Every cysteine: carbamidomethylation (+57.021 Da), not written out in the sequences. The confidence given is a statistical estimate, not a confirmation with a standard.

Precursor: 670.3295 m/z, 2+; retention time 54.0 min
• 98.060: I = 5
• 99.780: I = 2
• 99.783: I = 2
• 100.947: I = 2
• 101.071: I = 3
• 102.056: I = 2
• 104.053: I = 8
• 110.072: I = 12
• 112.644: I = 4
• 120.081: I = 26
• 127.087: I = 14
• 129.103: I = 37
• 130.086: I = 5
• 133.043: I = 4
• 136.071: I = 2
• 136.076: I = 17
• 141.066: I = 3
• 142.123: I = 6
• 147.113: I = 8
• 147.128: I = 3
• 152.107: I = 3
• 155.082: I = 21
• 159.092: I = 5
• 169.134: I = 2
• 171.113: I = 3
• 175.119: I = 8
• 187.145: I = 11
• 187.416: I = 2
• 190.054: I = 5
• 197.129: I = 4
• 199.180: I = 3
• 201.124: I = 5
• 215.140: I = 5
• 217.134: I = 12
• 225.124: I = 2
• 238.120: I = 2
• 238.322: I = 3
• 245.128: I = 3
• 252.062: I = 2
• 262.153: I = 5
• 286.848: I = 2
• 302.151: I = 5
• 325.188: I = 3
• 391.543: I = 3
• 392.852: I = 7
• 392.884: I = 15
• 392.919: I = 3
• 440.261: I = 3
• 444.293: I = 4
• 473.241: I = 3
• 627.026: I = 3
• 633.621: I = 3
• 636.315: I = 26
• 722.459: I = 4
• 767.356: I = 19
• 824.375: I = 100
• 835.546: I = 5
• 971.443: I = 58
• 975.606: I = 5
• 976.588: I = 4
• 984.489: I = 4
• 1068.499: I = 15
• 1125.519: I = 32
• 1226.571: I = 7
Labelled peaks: M immonium 104.05, F immonium 120.08, int. GP-CO 127.09, C(cam) immonium 133.04, int. GP 155.08, y1 175.12, a2 187.15, b2-H2O 197.13, int. LS 201.12, b2 215.14, y2-NH3 245.13, y2 262.15, int. GPF 302.15, y5 636.32, y6 767.36, y7 824.38, y8 971.44, y9 1068.50, y10 1125.52, y11 1226.57
Shortlist:
1. LTGPFGMCTLSR: high
PTMs: only the fixed ones | Molecular formula: C57H94N16O17S2 | Share of listed intensity explained: 62% | Bonds covered: 9 of 11 | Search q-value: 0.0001 | Organism: Schistosoma mansoni | Measured neutral mass: 1338.644 Da | Order not shown by the fragments: C8-L10

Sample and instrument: This one is from Schistosoma mansoni. Conditions of this sample: material: esophageal fragment; time: adult, 45 days after mouse infection. Proteins were digested with trypsin.